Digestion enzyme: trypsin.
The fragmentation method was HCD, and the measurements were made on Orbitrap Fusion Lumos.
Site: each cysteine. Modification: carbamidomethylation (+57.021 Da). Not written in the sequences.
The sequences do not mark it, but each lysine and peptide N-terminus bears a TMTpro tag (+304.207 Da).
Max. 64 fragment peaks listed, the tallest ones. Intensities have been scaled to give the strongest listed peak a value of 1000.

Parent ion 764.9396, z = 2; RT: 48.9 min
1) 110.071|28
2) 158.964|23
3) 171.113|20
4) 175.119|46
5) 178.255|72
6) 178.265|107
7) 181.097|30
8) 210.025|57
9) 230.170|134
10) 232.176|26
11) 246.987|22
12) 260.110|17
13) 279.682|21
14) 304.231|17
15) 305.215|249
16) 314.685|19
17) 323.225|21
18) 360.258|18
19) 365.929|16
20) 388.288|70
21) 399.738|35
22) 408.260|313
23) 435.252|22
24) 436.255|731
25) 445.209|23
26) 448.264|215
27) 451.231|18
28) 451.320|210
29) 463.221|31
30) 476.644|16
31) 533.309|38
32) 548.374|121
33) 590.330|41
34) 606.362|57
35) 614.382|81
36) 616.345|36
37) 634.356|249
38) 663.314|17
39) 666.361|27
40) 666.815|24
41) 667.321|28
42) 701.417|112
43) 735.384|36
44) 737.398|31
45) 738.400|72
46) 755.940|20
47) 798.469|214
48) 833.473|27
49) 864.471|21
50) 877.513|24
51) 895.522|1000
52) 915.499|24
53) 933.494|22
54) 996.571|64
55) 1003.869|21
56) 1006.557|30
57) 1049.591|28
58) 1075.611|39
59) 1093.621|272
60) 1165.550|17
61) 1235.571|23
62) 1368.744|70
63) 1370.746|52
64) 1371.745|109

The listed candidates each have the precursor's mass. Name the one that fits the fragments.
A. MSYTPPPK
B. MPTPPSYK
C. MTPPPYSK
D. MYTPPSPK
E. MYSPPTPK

Choice B (MPTPPSYK). Ion types: b and y; matched: 4 for A, 13 for B, 9 for C, 4 for D and 4 for E.

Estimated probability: 0.99
Explained peaks:
- 451.320: y1
- 614.382: y2
- 701.417: y3
- 798.469: y4
- 399.738: y4++
- 895.522: y5
- 448.264: y5++
- 996.571: y6
- 1093.621: y7
- 436.255: b1
- 533.309: b2
- 634.356: b3
- 915.499: b6
- 877.513: y5-H2O
- 1075.611: y7-H2O
- 616.345: b3-H2O
- 408.260: a1
- 606.362: a3
- 755.940: parent-H2O++
- 445.209: internal PPSY
- 305.215: whole tag